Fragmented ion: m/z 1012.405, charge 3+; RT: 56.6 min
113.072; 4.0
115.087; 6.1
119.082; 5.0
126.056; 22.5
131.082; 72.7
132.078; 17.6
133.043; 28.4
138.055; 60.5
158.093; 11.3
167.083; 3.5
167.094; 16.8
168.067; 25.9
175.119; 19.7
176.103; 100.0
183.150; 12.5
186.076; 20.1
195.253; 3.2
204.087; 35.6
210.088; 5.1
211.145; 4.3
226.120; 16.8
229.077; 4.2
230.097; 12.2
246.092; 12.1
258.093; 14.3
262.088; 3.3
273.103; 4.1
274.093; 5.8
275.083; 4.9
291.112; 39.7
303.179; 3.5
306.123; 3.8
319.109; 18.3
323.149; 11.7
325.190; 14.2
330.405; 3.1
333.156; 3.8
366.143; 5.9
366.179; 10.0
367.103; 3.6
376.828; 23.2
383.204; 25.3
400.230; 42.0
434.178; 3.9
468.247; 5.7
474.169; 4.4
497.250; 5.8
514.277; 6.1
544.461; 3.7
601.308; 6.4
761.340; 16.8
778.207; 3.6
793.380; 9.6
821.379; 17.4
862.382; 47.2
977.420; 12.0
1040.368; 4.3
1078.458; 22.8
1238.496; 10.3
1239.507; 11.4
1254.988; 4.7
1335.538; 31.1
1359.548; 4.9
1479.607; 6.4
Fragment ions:
m/z 133.043: imm. C(cam)
m/z 158.093: y1-NH3
m/z 175.119: y1
m/z 303.179: y2
m/z 325.190: internal-PLN
m/z 383.204: y3-NH3
m/z 400.230: y3
m/z 474.169: internal-PC[Carbamidomethyl]TD
m/z 497.250: y4-NH3
m/z 514.277: y4
m/z 601.308: y5
m/z 761.340: y6
m/z 862.382: y7
m/z 977.420: y8
m/z 1078.458: y9
m/z 1238.496: y10
m/z 1239.507: y10 isotope
m/z 1335.538: y11
m/z 1479.607: y13
Rank 1: RTC[Carbamidomethyl]PLNMQHQ[Deamidated]EC[Carbamidomethyl]GSPC[Carbamidomethyl]TDTC[Carbamidomethyl]SNPQR, probability 40% / RTC[Carbamidomethyl]PLNMQ[Deamidated]HQEC[Carbamidomethyl]GSPC[Carbamidomethyl]TDTC[Carbamidomethyl]SNPQR, probability 25% / RTC[Carbamidomethyl]PLN[Deamidated]MQHQEC[Carbamidomethyl]GSPC[Carbamidomethyl]TDTC[Carbamidomethyl]SNPQR, probability 15% / RTC[Carbamidomethyl]PLNMQHQEC[Carbamidomethyl]GSPC[Carbamidomethyl]TDTC[Carbamidomethyl]SNPQR via the M+1 peak, probability 10%
Species: Homo sapiens | Neutral mass: 3034.193 Da

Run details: Organism(s): Homo sapiens. Sample conditions: material: induced sputum supernatant. The experiment used HCD for fragmentation.